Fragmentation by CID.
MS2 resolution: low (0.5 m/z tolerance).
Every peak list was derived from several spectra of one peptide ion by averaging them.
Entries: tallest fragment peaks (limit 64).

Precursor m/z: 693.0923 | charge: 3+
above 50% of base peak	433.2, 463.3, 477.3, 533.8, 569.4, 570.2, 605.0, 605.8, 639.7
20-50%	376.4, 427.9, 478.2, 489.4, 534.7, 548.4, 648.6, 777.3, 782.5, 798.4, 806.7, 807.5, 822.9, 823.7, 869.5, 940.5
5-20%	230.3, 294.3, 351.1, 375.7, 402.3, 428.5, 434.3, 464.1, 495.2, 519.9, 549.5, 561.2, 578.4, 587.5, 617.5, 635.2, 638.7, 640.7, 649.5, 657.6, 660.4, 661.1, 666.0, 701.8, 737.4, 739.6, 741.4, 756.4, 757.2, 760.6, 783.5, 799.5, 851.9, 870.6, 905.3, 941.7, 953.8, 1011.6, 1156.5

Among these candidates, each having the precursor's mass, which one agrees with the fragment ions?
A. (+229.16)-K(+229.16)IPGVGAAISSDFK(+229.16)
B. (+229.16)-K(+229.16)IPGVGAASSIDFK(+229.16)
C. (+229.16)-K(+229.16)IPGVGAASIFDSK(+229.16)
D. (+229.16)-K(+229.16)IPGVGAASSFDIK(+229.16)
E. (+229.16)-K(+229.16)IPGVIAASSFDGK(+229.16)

E

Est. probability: 99%
Matched peaks:
* 376.4 = y_1
* 433.2 = y_2
* 548.4 = y_3
* 782.5 = y_5
* 869.5 = y_6
* 940.5 = y_7
* 1011.6 = y_8
* 587.5 = b_1
* 294.3 = b_1^2
* 351.1 = b_2^2
* 427.9 = b_4^2
* 953.8 = b_5
* 477.3 = b_5^2
* 533.8 = b_6^2
* 569.4 = b_7^2
* 605.0 = b_8^2
* 648.6 = b_9^2
* 822.9 = b_12^2
* 851.9 = b_13^2
* 434.3 = y_2 13C
* 549.5 = y_3 13C
* 783.5 = y_5 13C
* 870.6 = y_6 13C